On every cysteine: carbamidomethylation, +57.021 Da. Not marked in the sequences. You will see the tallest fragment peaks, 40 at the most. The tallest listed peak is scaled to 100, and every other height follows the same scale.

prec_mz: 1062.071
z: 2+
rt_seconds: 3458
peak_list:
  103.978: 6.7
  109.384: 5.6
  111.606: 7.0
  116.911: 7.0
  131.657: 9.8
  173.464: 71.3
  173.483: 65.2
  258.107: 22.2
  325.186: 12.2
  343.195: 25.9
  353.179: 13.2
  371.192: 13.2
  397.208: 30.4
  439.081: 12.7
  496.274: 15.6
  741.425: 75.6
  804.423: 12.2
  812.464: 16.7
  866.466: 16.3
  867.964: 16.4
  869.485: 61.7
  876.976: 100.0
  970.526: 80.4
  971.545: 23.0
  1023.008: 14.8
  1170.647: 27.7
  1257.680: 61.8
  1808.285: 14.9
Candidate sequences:
1. EAGIPIADVSSITGAPEILGGR | 0.90
Formula: C92H155N25O32
Monoisotopic mass: 2122.1270 Da
Cleavages seen: 8 of 21
Measured neutral mass: 2122.127 Da
Peak identities:
- b3, 258.107
- a4, 343.195
- b4-H2O, 353.179
- b4, 371.192
- int(PIAD), 397.208
- int(PIADV), 496.274
- y7, 741.425
- y8, 812.464
- b9, 866.466
- y18-H2O^2, 867.964
- y9, 869.485
- y18^2, 876.976
- y10, 970.526
- y12, 1170.647
- y13, 1257.680

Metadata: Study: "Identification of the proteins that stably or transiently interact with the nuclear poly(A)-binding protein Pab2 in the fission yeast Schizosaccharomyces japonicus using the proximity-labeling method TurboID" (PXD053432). Sample from Schizosaccharomyces japonicus. The study asks which proteins stably or transiently associate with the nuclear poly(A)-binding protein Pab2 in fission yeast Schizosaccharomyces japonicus, as part of work on Pab2's role in centromeric heterochromatin. Biotinylated proteins from a strain expressing Pab2-TurboID were compared with those from the untagged parental strain. The peptides result from digestion with trypsin. Run on Orbitrap Fusion, fragmented with HCD.